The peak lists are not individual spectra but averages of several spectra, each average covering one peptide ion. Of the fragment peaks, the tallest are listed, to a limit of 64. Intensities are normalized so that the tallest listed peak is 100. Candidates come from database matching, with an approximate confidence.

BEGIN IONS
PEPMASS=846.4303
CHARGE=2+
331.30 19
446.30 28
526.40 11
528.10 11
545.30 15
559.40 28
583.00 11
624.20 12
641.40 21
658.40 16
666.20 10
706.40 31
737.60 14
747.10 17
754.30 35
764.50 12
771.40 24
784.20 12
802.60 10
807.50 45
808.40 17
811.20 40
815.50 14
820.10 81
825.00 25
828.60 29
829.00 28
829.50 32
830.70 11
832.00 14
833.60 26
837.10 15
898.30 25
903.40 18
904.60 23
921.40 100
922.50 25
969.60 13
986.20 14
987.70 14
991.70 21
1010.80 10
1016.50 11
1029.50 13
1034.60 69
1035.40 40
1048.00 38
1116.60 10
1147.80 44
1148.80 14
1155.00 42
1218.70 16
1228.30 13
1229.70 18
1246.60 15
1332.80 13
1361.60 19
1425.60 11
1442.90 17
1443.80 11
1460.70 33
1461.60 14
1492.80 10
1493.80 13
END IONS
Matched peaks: [(921.40, "y8"), (1034.60, "y9"), (807.50, "y7"), (1147.80, "y10"), (811.20, "y14++"), (1035.40, "y9 isotope"), (1460.70, "b13"), (706.40, "y6"), (559.40, "y5"), (446.30, "y4"), (922.50, "y8 isotope"), (771.40, "b7"), (641.40, "b6-NH3"), (331.30, "y3"), (1361.60, "b12"), (1229.70, "b11-NH3"), (808.40, "y7 isotope"), (747.10, "y13++"), (1218.70, "y11"), (658.40, "b6"), (1246.60, "b11"), (545.30, "b5"), (1148.80, "y10 isotope"), (1461.60, "b13 isotope"), (1332.80, "y12"), (1492.80, "y13"), (1116.60, "b10-NH3")]
Peptide: AQC(cam)NALLNTFLDVGR
Estimated probability: 99%
Mods: carbamidomethylation on C3
Taxon: Schizosaccharomyces pombe

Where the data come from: Taxonomy: Schizosaccharomyces pombe. Peptides were fragmented with CID. Fragments were measured at unit resolution, so match them within 0.5 m/z.